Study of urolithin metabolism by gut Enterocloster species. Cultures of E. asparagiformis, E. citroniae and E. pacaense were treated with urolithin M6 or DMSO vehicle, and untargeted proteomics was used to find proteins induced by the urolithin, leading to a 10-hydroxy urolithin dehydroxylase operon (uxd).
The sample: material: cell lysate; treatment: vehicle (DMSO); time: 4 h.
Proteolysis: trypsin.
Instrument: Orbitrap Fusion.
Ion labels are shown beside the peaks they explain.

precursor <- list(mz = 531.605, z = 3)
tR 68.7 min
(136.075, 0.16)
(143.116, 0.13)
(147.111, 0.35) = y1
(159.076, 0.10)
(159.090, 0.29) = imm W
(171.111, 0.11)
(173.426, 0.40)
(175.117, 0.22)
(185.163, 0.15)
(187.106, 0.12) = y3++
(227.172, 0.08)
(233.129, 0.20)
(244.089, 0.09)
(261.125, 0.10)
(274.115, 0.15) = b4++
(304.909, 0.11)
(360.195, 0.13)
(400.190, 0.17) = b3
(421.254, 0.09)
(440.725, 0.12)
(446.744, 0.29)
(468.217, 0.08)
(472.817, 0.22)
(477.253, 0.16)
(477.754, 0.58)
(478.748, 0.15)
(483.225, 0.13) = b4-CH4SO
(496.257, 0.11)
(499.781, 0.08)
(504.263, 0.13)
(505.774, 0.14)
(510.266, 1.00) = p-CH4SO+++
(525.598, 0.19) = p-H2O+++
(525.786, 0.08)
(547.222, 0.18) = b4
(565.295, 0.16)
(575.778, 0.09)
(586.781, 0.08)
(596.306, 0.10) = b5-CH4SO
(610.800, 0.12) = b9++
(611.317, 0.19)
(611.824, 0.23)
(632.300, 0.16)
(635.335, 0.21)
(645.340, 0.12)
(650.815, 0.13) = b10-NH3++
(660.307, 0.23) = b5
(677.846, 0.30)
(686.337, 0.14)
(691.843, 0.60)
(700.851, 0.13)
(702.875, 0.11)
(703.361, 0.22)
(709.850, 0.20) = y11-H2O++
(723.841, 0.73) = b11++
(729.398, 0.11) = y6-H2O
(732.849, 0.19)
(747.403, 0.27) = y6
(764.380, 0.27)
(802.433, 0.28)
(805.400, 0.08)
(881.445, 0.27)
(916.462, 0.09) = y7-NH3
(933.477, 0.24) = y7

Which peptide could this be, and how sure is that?
RENM[+15.9949]LWFRAPEK
How sure: 0.95

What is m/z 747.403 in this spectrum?
The signal at m/z 747.403 is annotated y6: the last 6 residues (FRAPEK), charge 1+.

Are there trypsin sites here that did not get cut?
n = 2; after R1 and R8.